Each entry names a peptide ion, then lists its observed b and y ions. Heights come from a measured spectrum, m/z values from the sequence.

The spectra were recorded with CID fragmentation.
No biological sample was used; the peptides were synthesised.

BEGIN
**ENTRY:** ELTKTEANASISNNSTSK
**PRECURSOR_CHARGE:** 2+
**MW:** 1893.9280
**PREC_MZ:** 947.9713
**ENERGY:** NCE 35
#m/z,relative abundance,Annotation
335.193,31,y3
344.182,39,b3
422.225,60,y4
469.233,10,y9^2
472.277,36,b4
523.262,6,b10^2
536.267,117,y5
561.773,5,y11^2
573.324,99,b5
597.291,16,y12^2
623.320,6,b12^2
650.310,169,y6
680.341,3,b13^2
702.367,204,b6
712.337,11,y14^2
737.342,1000,y7
737.363,1000,b14^2
773.404,135,b7
776.384,253,y15^2
826.908,456,y16^2
831.402,7,b16^2
850.427,284,y8
874.919,47,b17^2
883.450,189,y17^2
887.447,78,b8
937.458,600,y9
958.484,66,b9
1008.496,508,y10
1045.516,85,b10
1122.539,539,y11
1158.600,250,b11
1193.576,574,y12
1245.632,68,b12
1322.618,454,y13
1359.675,24,b13
1423.666,585,y14
1473.718,44,b14
1551.761,31,y15
1560.750,34,b15
1652.809,16,y16
1661.798,22,b16
1748.830,17,b17
1765.893,1,y17
END

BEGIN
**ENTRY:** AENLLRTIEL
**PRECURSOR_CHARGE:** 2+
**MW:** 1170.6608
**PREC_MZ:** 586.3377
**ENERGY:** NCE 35
#m/z,relative abundance,Annotation
201.087,30,b2
261.145,125,y2
315.130,55,b3
316.192,4,y5^2
349.203,1,b6^2
374.229,28,y3
399.727,29,b7^2
428.214,86,b4
429.276,9,y7^2
456.269,99,b8^2
475.276,49,y4
486.298,20,y8^2
520.790,1000,b9^2
541.298,102,b5
550.819,13,y9^2
631.377,163,y5
697.399,113,b6
744.461,182,y6
798.447,94,b7
857.545,28,y7
911.531,705,b8
971.588,55,y8
1040.573,126,b9
END

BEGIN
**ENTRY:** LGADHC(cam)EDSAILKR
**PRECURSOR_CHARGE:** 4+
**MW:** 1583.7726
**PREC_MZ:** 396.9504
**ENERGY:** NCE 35
#m/z,relative abundance,Annotation
152.111,1,y2^2
171.113,16,b2
175.119,3,y1
177.132,1,y4^3
208.653,3,y3^2
242.150,2,b3
247.622,7,b5^2
265.195,5,y4^2
268.164,1,y7^3
300.713,3,y5^2
303.214,7,y2
311.178,1,y8^3
327.637,2,b6^2
344.229,31,y6^2
357.177,2,b4
364.522,20,y9^3
392.158,1,b7^2
401.743,3,y7^2
410.208,25,y10^3
416.298,16,y3
448.551,28,y11^3
449.672,6,b8^2
466.264,27,y8^2
470.894,2,b13^3
472.230,240,y12^3
491.237,1000,y13^3
493.188,4,b9^2
494.236,8,b5
528.706,5,b10^2
529.382,13,y4
546.279,15,y9^2
585.248,1,b11^2
600.419,2,y5
614.809,5,y10^2
654.266,1,b6
672.322,4,y11^2
687.451,1,y6
783.309,1,b7
802.478,1,y7
898.336,1,b8
985.368,1,b9
1056.405,1,b10
1169.489,1,b11
END

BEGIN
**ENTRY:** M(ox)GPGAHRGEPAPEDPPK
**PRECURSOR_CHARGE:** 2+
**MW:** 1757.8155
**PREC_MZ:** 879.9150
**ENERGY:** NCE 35
#m/z,relative abundance,Annotation
341.218,512,y3
567.234,5,b6
652.296,4,b13^2
682.341,49,y6
700.849,9,y13^2
709.810,64,b14^2
723.336,17,b7
753.378,2,y7
777.887,27,y15^2
780.357,3,b8
806.397,5,y16^2
850.430,72,y8
909.400,66,b9
1036.495,8,y10
1077.489,64,b11
1192.596,5,y11
1303.585,54,b13
1329.655,9,y12
1400.692,29,y13
1418.612,1000,b14
1515.665,3,b15
END

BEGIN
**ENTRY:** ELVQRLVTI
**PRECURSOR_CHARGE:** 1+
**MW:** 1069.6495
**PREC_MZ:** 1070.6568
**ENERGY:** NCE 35
#m/z,relative abundance,Annotation
332.218,3,y3
342.202,23,b3
445.302,9,y4
470.261,25,b4
601.403,80,y5
626.362,423,b5
729.462,55,y6
739.446,163,b6
828.530,167,y7
838.515,247,b7
939.562,617,b8
941.614,1000,y8
END

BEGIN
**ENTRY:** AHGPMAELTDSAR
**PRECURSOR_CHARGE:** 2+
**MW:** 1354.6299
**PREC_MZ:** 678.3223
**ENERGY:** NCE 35
#m/z,relative abundance,Annotation
209.103,172,b2
246.156,5,y2
266.125,71,b3
283.131,1,b6^2
333.188,94,y3
347.652,3,b7^2
363.178,1,b4
396.198,3,y7^2
448.215,24,y4
494.218,29,b5
497.237,1,y9^2
545.763,26,y10^2
549.263,59,y5
555.748,2,b11^2
565.255,85,b6
574.274,99,y11^2
591.266,10,b12^2
642.804,232,y12^2
662.347,155,y6
694.298,51,b7
791.389,127,y7
807.382,44,b8
862.427,90,y8
908.429,16,b9
993.467,18,y9
1023.456,117,b10
1090.520,291,y10
1110.488,8,b11
1147.541,1000,y11
1181.526,14,b12
1284.600,1,y12
END

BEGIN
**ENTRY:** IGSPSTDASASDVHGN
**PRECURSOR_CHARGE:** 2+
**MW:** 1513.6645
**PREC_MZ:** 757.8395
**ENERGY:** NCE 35
#m/z,relative abundance,Annotation
258.145,12,b3
327.141,68,y3
355.198,11,b4
426.210,135,y4
429.191,2,y9^2
442.230,10,b5
537.228,5,y11^2
541.237,79,y5
543.277,14,b6
580.744,11,y12^2
628.269,193,y6
629.271,1000,y13^2
658.304,55,b7
672.787,187,y14^2
691.813,45,b15^2
699.306,166,y7
701.297,43,y15^2
729.341,36,b8
786.338,250,y8
816.373,19,b9
857.375,210,y9
887.411,32,b10
972.402,156,y10
974.443,18,b11
1073.449,111,y11
1089.469,117,b12
1160.481,55,y12
1188.538,40,b13
1257.534,85,y13
1325.597,4,b14
1344.566,7,y14
1382.618,1,b15
1401.588,12,y15
END

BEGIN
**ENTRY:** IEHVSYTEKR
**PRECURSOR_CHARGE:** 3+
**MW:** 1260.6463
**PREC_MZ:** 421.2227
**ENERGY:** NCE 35
#m/z,relative abundance,Annotation
152.111,11,y2^2
175.119,22,y1
216.632,2,y3^2
243.134,168,b2
267.156,31,y4^2
283.650,4,b5^2
303.214,67,y2
348.687,16,y5^2
365.182,1,b6^2
380.193,68,b3
392.203,60,y6^2
432.257,44,y3
441.738,148,y7^2
479.261,15,b4
480.227,4,b8^2
510.267,1000,y8^2
533.304,33,y4
544.275,1,b9^2
566.293,82,b5
574.788,265,y9^2
696.367,14,y5
729.357,6,b6
783.400,82,y6
830.404,3,b7
882.468,17,y7
959.447,5,b8
END

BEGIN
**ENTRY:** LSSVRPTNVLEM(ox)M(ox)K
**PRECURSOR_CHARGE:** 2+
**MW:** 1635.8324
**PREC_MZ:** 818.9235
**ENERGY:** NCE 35
#m/z,relative abundance,Annotation
288.155,16,b3
294.148,94,y2
371.216,26,b7^2
387.224,53,b4
428.238,59,b8^2
441.184,254,y3
477.772,37,b9^2
499.238,41,y8^2
534.314,57,b10^2
543.325,431,b5
570.226,163,y4
598.835,211,b11^2
640.378,174,b6
672.353,453,b12^2
675.349,72,y11^2
683.310,221,y5
718.865,257,y12^2
741.425,223,b7
745.871,448,b13^2
762.381,51,y13^2
782.379,434,y6
855.468,146,b8
896.422,91,y7
954.537,361,b9
997.469,58,y8
1067.621,675,b10
1094.522,291,y9
1196.663,1000,b11
1250.623,51,y10
1343.699,291,b12
1349.692,15,y11
1436.724,16,y12
1490.734,113,b13
END

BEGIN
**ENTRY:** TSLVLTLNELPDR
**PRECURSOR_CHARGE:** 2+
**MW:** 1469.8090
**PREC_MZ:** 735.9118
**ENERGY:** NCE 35
#m/z,relative abundance,Annotation
290.146,14,y2
302.171,44,b3
372.188,2,y6^2
387.199,1000,y3
401.239,70,b4
479.254,2,y8^2
500.283,357,y4
514.324,91,b5
535.796,8,y9^2
585.330,20,y10^2
615.371,56,b6
629.325,103,y5
641.872,47,y11^2
728.455,38,b7
743.368,298,y6
842.498,35,b8
856.452,177,y7
957.500,372,y8
971.541,229,b9
1070.584,320,y9
1084.625,648,b10
1169.652,74,y10
1181.678,9,b11
1282.737,7,y11
1296.705,13,b12
1369.769,1,y12
END

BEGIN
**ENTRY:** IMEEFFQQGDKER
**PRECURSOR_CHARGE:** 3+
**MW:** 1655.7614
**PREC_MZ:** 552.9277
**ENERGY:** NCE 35
#m/z,relative abundance,Annotation
175.119,5,y1
245.132,64,b2
274.145,2,y4^2
304.162,5,y2
366.685,6,y6^2
374.174,25,b3
430.715,8,y7^2
432.257,65,y3
503.217,16,b4
504.249,53,y8^2
547.283,24,y4
577.783,218,y9^2
604.305,7,y5
642.304,109,y10^2
650.285,11,b5
677.311,7,b11^2
706.826,1000,y11^2
732.363,4,y6
741.832,4,b12^2
772.346,254,y12^2
797.354,3,b6
860.422,6,y7
925.412,1,b7
1007.490,3,y8
1053.471,1,b8
1225.519,1,b10
END

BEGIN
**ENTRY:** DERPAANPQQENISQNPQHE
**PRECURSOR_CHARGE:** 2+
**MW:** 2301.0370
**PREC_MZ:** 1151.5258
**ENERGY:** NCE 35
#m/z,relative abundance,Annotation
401.178,24,b3
413.178,7,y3
498.231,3,b4
510.231,133,y4
569.268,14,b5
598.271,2,y10^2
624.274,74,y5
640.305,31,b6
726.329,16,y12^2
732.347,2,b13^2
752.332,8,y6
754.348,138,b7
774.856,2,y13^2
775.863,2,b14^2
839.364,186,y7
851.401,11,b8
867.396,2,y15^2
896.914,15,b16^2
945.440,9,b17^2
951.440,23,y17^2
952.448,46,y8
979.459,57,b9
1009.470,26,b18^2
1029.491,162,y18^2
1066.491,96,y9
1077.999,289,b19^2
1094.012,1000,y19^2
1107.518,80,b10
1195.534,34,y10
1236.560,82,b11
1323.592,16,y11
1350.603,51,b12
1451.651,2,y12
1463.687,143,b13
1548.704,132,y13
1550.719,62,b14
1662.747,38,y14
1678.778,117,b15
1733.784,12,y15
1792.821,221,b16
1804.821,3,y16
1889.874,5,b17
1901.874,49,y17
END

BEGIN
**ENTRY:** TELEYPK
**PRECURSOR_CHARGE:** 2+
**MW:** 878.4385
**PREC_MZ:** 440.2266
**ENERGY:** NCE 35
#m/z,relative abundance,Annotation
147.113,5,y1
231.098,408,b2
244.166,38,y2
325.181,9,y5^2
344.182,54,b3
389.703,6,y6^2
407.229,64,y3
473.224,32,b4
536.271,137,y4
636.288,17,b5
649.356,1000,y5
733.340,6,b6
778.398,28,y6
END

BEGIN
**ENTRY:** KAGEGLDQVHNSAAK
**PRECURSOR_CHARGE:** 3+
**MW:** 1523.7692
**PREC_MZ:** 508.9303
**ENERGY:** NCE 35
#m/z,relative abundance,Annotation
147.113,19,y1
193.605,1,b4^2
200.139,31,b2
218.150,37,y2
257.161,3,b3
278.658,3,b6^2
289.187,17,y3
314.164,239,y6^2
336.172,18,b7^2
363.698,69,y7^2
376.219,59,y4
386.203,28,b4
400.201,44,b8^2
427.728,85,y8^2
443.225,16,b5
449.735,12,b9^2
485.241,74,y9^2
490.262,256,y5
518.265,56,b10^2
556.309,55,b6
570.294,177,y11^2
575.286,63,b11^2
618.802,36,b12^2
627.321,514,y6
634.815,27,y12^2
654.321,241,b13^2
663.326,781,y13^2
671.336,242,b7
689.839,579,b14^2
698.844,1000,y14^2
726.389,124,y7
799.394,163,b8
854.448,51,y8
898.463,101,b9
969.475,58,y9
1035.522,7,b10
1082.559,4,y10
1139.580,7,y11
1149.565,1,b11
1268.623,3,y12
1325.644,1,y13
END